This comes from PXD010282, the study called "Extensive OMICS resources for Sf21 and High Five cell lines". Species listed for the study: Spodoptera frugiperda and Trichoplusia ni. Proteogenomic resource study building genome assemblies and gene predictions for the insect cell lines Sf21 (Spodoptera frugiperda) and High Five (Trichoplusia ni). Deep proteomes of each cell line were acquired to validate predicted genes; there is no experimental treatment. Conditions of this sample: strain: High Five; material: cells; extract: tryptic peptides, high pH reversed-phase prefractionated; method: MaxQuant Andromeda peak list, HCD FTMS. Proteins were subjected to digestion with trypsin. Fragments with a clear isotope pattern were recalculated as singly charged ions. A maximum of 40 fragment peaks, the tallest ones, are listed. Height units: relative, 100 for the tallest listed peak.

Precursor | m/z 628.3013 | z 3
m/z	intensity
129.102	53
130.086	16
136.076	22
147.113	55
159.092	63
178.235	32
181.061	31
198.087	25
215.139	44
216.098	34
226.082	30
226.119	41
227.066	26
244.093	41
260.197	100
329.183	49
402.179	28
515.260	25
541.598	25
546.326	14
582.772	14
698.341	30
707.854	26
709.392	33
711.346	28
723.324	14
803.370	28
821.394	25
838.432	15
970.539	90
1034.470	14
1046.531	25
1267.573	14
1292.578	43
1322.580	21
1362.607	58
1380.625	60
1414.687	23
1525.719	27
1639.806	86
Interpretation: QDPQSNNEPFHLTDIK
Assignment confidence: high
Alternative assignments: -
Molecular formula: C81H123N23O29
Calculated monoisotopic mass: 1881.8857 Da
Intensity explained: 53%
Protein match: Lysosomal dipeptide transporter MFSD1 (LOC113493489, A0A7E5VG79)
Protein positions: 230-245
Protein's organism: Trichoplusia ni
Neutral mass: 1881.882 Da
Order not shown by the fragments: Q1-D2, P3-Q4, S5-E8, P9-D14
Peak assignments: 147.113 -> y1; 260.197 -> y2; 970.539 -> y8; 1414.687 -> y12; 707.854 -> y12++; 1639.806 -> y14; 244.093 -> b2; 129.102 -> y1-H2O; 130.086 -> y1-NH3; 709.392 -> y6-NH3; 1525.719 -> y13-NH3; 226.082 -> b2-H2O; 227.066 -> b2-NH3; 216.098 -> a2; 215.139 -> internal LT; 226.119 -> internal PQ; 711.346 -> internal PFHLTD